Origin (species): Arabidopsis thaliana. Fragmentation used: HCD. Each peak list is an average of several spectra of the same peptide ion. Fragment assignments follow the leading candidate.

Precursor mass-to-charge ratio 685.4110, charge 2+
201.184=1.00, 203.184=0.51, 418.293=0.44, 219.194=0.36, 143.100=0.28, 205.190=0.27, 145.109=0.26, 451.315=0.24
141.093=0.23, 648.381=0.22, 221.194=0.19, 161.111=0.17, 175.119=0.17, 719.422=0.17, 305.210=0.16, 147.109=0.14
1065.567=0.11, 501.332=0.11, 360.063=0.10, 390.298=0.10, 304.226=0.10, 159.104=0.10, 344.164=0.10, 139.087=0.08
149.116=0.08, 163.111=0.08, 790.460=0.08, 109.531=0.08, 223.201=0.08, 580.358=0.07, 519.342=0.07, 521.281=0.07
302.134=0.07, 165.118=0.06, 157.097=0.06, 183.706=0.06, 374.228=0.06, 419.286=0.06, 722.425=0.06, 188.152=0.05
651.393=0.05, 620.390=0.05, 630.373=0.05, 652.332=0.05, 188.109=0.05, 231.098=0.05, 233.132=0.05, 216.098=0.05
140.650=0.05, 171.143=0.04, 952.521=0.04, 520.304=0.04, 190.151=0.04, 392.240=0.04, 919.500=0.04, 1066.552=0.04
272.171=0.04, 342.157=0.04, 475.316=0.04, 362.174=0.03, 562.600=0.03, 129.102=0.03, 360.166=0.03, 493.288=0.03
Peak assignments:
451.32,y1 +K(+304.21)
580.36,y2 +E
651.39,y3 +A
722.43,y4 +A
952.52,y6 +TE
418.29,b1 +(+304.21)-L
519.34,b2 +T
648.38,b3 +E
719.42,b4 +A
790.46,b5 +A
919.50,b6 +E
501.33,b2-H2O
630.37,b3-H2O
390.30,a1
620.39,a3
302.13,internal TEA
305.21,whole tag
Potential peptides:
* (+304.21)-LTEAAEK(+304.21) [secure]
Modifications: an iTRAQ 8-plex tag on the N-terminus and an iTRAQ 8-plex tag on K7
Molecular formula: C46[13C]14H104N14[15N]2O19
Monoisotopic mass: 1368.8074 Da
Bond coverage: 6 of 6